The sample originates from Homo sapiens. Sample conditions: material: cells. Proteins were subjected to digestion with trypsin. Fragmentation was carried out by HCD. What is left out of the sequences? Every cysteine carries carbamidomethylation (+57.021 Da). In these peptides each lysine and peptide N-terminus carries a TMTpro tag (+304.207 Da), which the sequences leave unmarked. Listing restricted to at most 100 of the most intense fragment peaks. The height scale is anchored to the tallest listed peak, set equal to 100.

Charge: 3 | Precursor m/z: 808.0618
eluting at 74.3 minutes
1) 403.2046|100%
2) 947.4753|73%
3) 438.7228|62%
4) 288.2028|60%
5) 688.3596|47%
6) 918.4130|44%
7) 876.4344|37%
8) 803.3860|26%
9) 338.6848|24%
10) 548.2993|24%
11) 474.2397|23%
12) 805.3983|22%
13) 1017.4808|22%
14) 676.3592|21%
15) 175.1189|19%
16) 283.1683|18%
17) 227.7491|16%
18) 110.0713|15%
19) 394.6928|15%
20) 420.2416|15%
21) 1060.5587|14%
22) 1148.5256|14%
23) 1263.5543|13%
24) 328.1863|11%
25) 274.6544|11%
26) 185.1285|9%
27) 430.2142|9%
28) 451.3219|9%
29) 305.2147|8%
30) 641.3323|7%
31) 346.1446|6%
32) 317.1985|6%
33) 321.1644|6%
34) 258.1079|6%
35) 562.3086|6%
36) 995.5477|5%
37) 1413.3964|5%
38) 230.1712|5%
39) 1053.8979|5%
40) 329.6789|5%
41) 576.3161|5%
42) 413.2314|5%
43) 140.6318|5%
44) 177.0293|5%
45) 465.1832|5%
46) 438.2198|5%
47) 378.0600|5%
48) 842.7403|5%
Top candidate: DQQEAALVDMVN(deam)DGVEDLR [0.99]
Mods: deamidation on N12
Formula: C94[13C]7H165N25[15N]2O39S
Precursor mass error: -0.8 ppm
Share of listed intensity explained: 56%
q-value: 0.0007
From protein: Glutathione S-transferase P (GSTP1, P09211)
Position in protein: 83-101
Species: Homo sapiens
Measured neutral mass: 2421.164 Da
Order not fixed by the main ion series: G14-D17
Annotated peaks: 175.1189 [y1+] | 288.2028 [y2+] | 688.3596 [y6+] | 803.3860 [y7+] | 918.4130 [y8+] | 1017.4808 [y9+] | 1148.5256 [y10+] | 1263.5543 [y11+] | 420.2416 [b1+] | 548.2993 [b2+] | 676.3592 [b3+] | 805.3983 [b4+] | 876.4344 [b5+] | 947.4753 [b6+] | 1060.5587 [b7+] | 185.1285 [int AL] | 258.1079 [int QE] | 328.1863 [int LVD] | 346.1446 [int VDM] | 305.2147 [intact tag]